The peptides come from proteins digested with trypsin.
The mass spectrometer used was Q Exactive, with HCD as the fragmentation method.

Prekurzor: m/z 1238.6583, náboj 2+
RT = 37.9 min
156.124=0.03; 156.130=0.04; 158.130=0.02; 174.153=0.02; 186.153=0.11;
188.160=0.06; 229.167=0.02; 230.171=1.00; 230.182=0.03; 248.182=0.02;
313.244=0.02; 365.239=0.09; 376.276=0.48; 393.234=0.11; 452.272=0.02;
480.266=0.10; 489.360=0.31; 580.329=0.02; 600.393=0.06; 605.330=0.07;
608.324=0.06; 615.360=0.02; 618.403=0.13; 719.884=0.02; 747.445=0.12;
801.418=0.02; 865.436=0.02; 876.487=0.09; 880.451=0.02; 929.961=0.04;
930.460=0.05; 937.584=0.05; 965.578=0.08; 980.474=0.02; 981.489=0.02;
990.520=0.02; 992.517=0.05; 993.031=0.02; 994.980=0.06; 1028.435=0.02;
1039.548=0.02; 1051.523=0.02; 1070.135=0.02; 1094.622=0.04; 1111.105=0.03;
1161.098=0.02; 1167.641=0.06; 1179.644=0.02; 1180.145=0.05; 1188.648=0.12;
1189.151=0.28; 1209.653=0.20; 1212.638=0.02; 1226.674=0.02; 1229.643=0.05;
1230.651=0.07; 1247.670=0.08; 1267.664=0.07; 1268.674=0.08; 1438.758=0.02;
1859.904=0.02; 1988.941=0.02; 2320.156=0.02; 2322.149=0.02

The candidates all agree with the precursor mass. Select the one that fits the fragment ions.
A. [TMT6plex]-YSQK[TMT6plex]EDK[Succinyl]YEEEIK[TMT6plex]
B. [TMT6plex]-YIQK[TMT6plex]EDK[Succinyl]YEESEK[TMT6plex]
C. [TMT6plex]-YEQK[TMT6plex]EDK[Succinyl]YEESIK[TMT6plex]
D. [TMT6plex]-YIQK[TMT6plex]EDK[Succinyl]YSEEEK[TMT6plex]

Selected: A, [TMT6plex]-YSQK[TMT6plex]EDK[Succinyl]YEEEIK[TMT6plex].

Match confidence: highly likely, 90%
Ions assigned: tag ion at 230.17; a1 at 365.24; y1 at 376.28; b1 at 393.23; a2 at 452.27; b2 at 480.27; y2 at 489.36; a3 at 580.33; y3-H2O at 600.39; b6^2 at 605.33; b3 at 608.32; y3 at 618.40; y4 at 747.45; b9^2 at 865.44; y5 at 876.49; b10^2 at 929.96; b10^2+i at 930.46; a4 at 937.58; b4 at 965.58; y11-NH3^2 at 990.52; y6 at 1039.55; b5 at 1094.62; b6 at 1209.65; prec-H2O^2 at 1229.64; y7 at 1267.66; y7+i at 1268.67